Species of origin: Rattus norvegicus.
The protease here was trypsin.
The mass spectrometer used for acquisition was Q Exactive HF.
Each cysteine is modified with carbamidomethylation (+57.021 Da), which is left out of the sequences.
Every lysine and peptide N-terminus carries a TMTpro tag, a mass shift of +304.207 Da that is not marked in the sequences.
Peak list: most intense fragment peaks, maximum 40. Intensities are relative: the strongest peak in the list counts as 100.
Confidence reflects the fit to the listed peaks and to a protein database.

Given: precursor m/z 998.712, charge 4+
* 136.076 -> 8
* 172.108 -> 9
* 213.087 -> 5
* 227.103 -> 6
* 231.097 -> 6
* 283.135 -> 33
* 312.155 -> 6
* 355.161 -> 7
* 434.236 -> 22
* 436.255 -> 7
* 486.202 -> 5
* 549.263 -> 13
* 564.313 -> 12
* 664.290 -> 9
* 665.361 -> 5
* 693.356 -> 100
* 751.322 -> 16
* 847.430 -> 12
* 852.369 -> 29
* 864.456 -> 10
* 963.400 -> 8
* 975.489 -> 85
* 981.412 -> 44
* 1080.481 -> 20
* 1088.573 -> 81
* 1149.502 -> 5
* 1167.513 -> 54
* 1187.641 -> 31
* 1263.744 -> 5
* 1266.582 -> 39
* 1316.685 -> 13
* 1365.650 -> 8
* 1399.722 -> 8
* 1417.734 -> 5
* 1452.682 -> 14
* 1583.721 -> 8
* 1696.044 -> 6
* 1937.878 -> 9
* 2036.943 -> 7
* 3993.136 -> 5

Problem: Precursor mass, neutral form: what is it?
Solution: (m/z − 1.00728) × 4 = 3990.819 Da.

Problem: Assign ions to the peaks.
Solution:
imm(Y) 136.076
int DP 213.087
int EP 227.103
int ET 231.097
int QEP 355.161
y4+ 434.236
b1+ 436.255
int PEGAM 486.202
y5+ 549.263
b2+ 564.313
y6+ 664.290
a3+ 665.361
b3+ 693.356
y7+ 751.322
b5+ 847.430
y8+ 852.369
y9-H2O+ 963.400
b6+ 975.489
y9+ 981.412
y10+ 1080.481
b7+ 1088.573
y11-H2O+ 1149.502
y11+ 1167.513
b8+ 1187.641
y12+ 1266.582
b9+ 1316.685
y13+ 1365.650
b10-H2O+ 1399.722
b10+ 1417.734
y14+ 1452.682
y15+ 1583.721
y19+ 1937.878
b15-H2O+ 2036.943

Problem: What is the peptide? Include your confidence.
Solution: {"MQEPGQIVETYTEEDPEGAMSVVSVETSDDGTTR": "99%"}

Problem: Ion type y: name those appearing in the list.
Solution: y4, y5, y6, y7, y8, y9, y10, y11, y12, y13, y14, y15 and y19.

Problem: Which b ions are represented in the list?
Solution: b1, b2, b3, b5, b6, b7, b8, b9 and b10.

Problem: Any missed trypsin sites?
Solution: Missed sites: 0.

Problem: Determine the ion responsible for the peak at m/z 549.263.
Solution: For m/z 549.263, the assignment is y5+: the last 5 residues (DGTTR), charge 1+.